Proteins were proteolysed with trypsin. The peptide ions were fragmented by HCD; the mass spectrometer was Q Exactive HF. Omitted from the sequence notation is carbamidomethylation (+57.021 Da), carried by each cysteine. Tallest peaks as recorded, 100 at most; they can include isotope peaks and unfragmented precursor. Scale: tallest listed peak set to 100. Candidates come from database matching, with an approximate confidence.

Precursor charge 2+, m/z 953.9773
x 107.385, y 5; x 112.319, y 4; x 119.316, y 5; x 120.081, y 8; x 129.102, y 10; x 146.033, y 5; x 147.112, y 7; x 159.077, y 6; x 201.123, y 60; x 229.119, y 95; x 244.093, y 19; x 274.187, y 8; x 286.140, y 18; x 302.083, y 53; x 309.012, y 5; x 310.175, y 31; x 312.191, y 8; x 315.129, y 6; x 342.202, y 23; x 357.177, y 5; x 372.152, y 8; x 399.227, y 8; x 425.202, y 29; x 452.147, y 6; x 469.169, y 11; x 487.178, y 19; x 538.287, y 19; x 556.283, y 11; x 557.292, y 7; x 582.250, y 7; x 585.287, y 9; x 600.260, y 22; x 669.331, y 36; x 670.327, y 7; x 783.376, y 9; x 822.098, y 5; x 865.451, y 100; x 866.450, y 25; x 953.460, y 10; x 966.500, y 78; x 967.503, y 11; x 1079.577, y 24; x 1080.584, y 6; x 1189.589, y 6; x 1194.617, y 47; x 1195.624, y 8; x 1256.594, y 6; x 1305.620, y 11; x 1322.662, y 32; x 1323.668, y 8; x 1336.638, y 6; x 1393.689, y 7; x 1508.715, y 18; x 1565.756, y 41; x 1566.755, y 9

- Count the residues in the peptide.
  Residues: 17.

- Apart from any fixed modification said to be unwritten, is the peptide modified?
  Yes, namely deamidation on N5.

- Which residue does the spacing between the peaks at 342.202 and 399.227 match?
  Gap of 57.025 observed, consistent with residue mass 57.021 for glycine (G).

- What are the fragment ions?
  129.102 = y1-H2O, 147.112 = y1, 201.123 = a2, 229.119 = b2, 244.093 = QD internal, 286.140 = IGN[Deamidated] internal, 310.175 = y2, 312.191 = ITP internal, 315.129 = N[Deamidated]AQ internal, 342.202 = b3, 357.177 = QDI internal, 372.152 = GN[Deamidated]AQ internal, 399.227 = b4, 425.202 = y3, 538.287 = y4, 556.283 = PVMLD internal, 557.292 = a6, 585.287 = b6, 669.331 = y5, 783.376 = y14²⁺, 865.451 = y7, 866.450 = y7 13C, 966.500 = y8, 967.503 = y8 13C, 1079.577 = y9, 1080.584 = y9 13C, 1194.617 = y10, 1195.624 = y10 13C, 1305.620 = y11-NH3, 1322.662 = y11, 1323.668 = y11 13C, 1393.689 = y12, 1508.715 = y13, 1565.756 = y14, 1566.755 = y14 13C

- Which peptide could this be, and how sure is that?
  DLIGN[Deamidated]AQDITPVMLDYK
Est. probability: 0.99

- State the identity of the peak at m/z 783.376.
  m/z 783.376: y14²⁺, the last 14 residues (GNAQDITPVMLDYK), charge 2+.

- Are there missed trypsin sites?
  None.

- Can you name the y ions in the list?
  y1, y2, y3, y4, y5, y7, y8, y9, y10, y11, y12, y13 and y14.